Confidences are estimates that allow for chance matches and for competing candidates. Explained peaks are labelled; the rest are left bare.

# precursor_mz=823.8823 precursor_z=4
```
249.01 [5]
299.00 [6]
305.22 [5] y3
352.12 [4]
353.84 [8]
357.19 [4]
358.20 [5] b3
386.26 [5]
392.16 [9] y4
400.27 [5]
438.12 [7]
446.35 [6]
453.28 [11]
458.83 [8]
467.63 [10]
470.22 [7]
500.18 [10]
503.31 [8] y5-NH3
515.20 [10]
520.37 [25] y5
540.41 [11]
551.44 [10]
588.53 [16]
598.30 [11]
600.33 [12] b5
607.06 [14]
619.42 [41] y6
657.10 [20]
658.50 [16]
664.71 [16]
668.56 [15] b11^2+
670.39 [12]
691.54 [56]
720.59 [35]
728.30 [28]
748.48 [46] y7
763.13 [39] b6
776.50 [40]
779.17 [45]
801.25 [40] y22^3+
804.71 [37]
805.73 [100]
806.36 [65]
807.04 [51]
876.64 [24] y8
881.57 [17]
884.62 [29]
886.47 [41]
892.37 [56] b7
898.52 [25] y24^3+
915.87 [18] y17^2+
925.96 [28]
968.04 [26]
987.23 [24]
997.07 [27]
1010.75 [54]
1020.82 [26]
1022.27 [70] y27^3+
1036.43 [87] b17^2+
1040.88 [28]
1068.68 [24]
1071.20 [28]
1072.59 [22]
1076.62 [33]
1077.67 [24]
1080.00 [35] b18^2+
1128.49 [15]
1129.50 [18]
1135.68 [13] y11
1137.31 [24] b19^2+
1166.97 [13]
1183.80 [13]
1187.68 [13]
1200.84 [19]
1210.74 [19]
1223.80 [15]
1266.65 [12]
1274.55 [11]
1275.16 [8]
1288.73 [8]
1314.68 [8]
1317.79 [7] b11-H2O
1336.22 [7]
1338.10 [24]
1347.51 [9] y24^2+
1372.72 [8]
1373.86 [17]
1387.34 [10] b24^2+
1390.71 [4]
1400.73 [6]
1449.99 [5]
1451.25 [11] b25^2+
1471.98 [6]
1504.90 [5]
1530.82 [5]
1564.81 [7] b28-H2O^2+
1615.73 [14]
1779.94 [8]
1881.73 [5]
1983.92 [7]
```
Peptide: DIENQYETQITQIEHEVSS[Formyl]SGQEVQSSAK
Confidence in the match: 50%
Also possible: DIENQYETQITQIEHEVS[Formyl]SSGQEVQSSAK, probability 15%; DIENQYETQITQIEHEVSSS[Formyl]GQEVQSSAK, probability 15%; something else, probability 20%

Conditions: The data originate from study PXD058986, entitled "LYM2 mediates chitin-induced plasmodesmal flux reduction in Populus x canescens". Sample: Populus tremula x Populus alba. Recorded for this sample: strain: INRA 717-1B4; material: leaf; extract: chitin bead affinity pull-down, SDS-PAGE gel slice in-gel tryptic digest. Digested with trypsin. The spectra were recorded on LTQ Orbitrap Velos. Fragment masses are of low resolution, good to about 0.5 m/z.